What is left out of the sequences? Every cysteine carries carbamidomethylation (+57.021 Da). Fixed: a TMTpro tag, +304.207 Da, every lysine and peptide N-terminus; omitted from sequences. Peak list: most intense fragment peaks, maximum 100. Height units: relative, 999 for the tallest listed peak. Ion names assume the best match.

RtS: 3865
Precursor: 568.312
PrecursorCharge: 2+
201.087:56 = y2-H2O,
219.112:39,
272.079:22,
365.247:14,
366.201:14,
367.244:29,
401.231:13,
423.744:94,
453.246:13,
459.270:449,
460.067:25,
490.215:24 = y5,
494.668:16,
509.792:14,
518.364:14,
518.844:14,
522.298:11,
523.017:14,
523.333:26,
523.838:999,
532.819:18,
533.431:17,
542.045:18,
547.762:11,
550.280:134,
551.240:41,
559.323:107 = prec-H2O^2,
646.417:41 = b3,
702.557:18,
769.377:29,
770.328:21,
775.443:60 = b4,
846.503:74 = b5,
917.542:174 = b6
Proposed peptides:
- ELVEAAEA - 99%
Chemical formula: C43[13C]7H83N9[15N]2O18
Calculated monoisotopic mass: 1134.6093 Da
Matched intensity: 20%
Cleavages seen: 4 of 7
Residues whose order the peaks leave open: E1-V3, E7-A8

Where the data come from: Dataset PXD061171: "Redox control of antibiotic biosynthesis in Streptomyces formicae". Sample species: Streptomyces formicae. Sample details: material: whole-cell biomass; medium: SFM agar; time: 5 days growth. The enzyme used for digestion was trypsin. The fragmentation method was CID, and the measurements were made on Orbitrap Eclipse.